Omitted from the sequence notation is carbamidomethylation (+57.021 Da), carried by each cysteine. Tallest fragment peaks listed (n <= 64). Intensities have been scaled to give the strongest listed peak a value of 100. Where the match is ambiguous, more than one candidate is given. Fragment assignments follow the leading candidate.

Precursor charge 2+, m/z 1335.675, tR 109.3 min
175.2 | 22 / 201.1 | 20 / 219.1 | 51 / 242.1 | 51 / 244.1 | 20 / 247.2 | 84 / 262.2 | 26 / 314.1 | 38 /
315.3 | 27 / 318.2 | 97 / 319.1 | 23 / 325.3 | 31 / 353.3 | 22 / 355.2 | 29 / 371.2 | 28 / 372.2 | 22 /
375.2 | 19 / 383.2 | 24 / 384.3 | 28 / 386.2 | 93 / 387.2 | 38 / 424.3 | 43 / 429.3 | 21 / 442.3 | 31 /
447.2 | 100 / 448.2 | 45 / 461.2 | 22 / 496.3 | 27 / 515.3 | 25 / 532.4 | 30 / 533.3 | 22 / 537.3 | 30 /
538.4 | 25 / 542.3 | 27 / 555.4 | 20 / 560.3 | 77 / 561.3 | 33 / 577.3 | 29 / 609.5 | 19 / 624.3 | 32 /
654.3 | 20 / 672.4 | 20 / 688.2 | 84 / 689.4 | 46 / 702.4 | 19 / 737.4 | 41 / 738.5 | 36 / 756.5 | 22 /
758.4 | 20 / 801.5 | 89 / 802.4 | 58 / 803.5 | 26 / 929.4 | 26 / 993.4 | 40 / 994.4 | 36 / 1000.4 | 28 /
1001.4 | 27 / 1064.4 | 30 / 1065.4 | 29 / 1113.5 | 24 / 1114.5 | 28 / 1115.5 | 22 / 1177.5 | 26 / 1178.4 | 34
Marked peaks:
| m/z | ion |
|---|---|
| 175.2 | y1 |
| 219.1 | a2 |
| 247.2 | b2 |
| 318.2 | b3 |
| 386.2 | y4 |
| 429.3 | b4-H2O |
| 447.2 | b4 |
| 515.3 | y5-H2O |
| 533.3 | y5 |
| 542.3 | b5-H2O |
| 560.3 | b5 |
| 561.3 | b5 M+1 |
| 688.2 | b6 |
| 689.4 | b6 M+1 |
| 758.4 | y7-H2O |
| 801.5 | b7 |
| 802.4 | b7 M+1 |
| 993.4 | y9 |
| 1064.4 | y10 |
| 1177.5 | y11 |
Shortlist:
#1 M[Oxidation]VAELQLPINVIGVLAGCENM[Oxidation]PGGR (possible, 50%)
#2 M[Oxidation]VAELQLPLNVIGVLAGCENM[Oxidation]PGGR (possible, 50%)
Precursor neutral mass: 2669.335 Da

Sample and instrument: The sample: organism: Salmonella enterica serovar Typhimurium; material: cells; medium: M9CA medium with glucose. Digestion of the proteins employed trypsin. Data were collected on Orbitrap Fusion Lumos. Expect fragment mass errors of up to 0.5 m/z.